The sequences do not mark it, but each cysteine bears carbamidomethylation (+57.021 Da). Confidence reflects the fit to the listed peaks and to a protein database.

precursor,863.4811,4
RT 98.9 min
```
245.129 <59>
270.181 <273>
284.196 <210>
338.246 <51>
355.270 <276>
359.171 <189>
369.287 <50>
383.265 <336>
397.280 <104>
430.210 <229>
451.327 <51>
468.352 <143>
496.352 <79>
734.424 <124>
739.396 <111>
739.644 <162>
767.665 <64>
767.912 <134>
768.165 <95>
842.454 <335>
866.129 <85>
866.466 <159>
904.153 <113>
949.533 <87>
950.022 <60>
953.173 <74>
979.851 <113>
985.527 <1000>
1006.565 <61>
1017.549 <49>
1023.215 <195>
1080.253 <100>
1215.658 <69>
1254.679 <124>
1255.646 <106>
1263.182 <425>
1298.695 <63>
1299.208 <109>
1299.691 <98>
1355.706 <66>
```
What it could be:
* VLGILPFNAPSCGLITLTDAQRLCNALLRPR selected as M+1 | 90%
Mods: only the fixed ones
Backbone bonds with an ion: 10 of 30
Source protein: Ski-like protein (SKIL, P12757)
Position in protein: 207-237
Taxon: Homo sapiens
Precursor neutral mass: 3449.895 Da (M+1 peak)
Assigned peaks: 245.129: internal PF; 270.181: b(3)+; 284.196: internal LGI; 355.270: a(4)+; 359.171: internal PFN; 383.265: b(4)+; 397.280: internal LGIL; 430.210: internal PFNA; 468.352: a(5)+; 496.352: b(5)+; 734.424: y(12)++; 842.454: y(14)++; 866.129: y(23)+++; 866.466: y(23)+++ isotope; 904.153: y(24)+++; 949.533: y(16)++; 953.173: y(25)+++; 985.527: y(26)+++; 1023.215: y(27)+++; 1254.679: y(22)-NH3++; 1263.182: y(22)++; 1298.695: y(23)++; 1299.208: y(23)++ isotope; 1355.706: y(24)++

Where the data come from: Organism: Homo sapiens. Recorded for this sample: strain: U2OS; treatment: hydroxyurea; time: 24 h; extract: His10-SUMO-2 conjugate purification (denaturing). For digestion, trypsin was used. Method used for fragmentation: HCD.